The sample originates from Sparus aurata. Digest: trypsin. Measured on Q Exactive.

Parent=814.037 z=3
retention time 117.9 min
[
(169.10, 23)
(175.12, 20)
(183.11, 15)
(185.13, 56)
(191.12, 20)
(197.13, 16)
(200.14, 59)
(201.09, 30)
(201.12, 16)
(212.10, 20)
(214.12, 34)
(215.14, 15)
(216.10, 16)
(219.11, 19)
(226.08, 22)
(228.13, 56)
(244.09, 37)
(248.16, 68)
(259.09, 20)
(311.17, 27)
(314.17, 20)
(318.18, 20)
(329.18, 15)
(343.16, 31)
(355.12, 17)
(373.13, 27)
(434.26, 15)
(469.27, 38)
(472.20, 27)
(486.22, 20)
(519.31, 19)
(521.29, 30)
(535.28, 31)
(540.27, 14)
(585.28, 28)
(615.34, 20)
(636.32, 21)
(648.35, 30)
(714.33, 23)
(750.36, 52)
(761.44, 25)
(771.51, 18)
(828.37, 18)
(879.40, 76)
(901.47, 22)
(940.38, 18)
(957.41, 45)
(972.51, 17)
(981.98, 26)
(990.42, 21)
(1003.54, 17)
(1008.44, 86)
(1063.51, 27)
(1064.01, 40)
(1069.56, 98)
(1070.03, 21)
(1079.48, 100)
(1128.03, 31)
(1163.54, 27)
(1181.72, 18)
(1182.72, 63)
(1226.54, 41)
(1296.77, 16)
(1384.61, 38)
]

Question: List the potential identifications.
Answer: VNEELENEVSAFAEENDSSVTK, 99%

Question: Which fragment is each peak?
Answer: y2 248.16, y4 434.26, y5 521.29, y6 636.32, y7 750.36, y8 879.40, y9 1008.44, y10 1079.48, y11 1226.54, y13 1384.61, b2 214.12, b3 343.16, b4 472.20, b5 585.28, b6 714.33, b7 828.37, b8 957.41, y9-18 990.42, b8-17 940.38, NEE-18 internal 355.12, NEE internal 373.13, NEEL internal 486.22
Probable co-eluting peptide: LAEYEEERDSLTNQLEASLTK, charge 3, m/z 813.73; its peaks: b2 185.13, b3 314.17, y5 519.31, y6 648.35, y7 761.44, y9 1003.54